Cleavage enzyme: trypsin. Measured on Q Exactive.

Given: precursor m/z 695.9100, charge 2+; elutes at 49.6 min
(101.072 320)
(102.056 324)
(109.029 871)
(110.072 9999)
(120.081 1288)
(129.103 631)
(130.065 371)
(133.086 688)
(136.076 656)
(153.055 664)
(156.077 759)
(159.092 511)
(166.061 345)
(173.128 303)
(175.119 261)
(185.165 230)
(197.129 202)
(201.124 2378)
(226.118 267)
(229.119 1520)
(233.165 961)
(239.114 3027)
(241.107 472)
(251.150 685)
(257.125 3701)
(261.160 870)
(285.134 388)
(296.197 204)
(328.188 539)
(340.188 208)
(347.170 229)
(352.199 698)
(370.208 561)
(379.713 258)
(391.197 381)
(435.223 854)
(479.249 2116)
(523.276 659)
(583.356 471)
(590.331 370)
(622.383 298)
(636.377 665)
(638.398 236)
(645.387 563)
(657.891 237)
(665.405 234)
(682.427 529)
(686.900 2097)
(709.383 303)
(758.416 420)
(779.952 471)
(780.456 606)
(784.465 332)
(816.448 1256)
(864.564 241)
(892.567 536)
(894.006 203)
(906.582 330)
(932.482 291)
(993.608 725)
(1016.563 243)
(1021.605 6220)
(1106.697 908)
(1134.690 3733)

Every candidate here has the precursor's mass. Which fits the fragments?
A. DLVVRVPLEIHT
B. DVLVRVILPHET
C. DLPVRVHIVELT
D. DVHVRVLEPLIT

Which one? A, DLVVRVPLEIHT. Matched ions (b and y): 12 for A, 6 for B, 3 for C and 2 for D.

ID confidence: secure, 99%
Explained peaks:
102.056  y1-H2O
110.072  imm. H
197.129  internal VP
201.124  a2
229.119  b2
239.114  y2-H2O
251.150  internal IH
257.125  y2
328.188  b3
340.188  internal PLE
352.199  y3-H2O
370.208  y3
583.356  b5
590.331  internal PLEIH
636.377  b11++
638.398  y11++
665.405  b6-NH3
682.427  b6
686.900  p-H2O++
709.383  y6
864.564  a8
892.567  b8
993.608  a9
1021.605  b9
1106.697  a10
1134.690  b10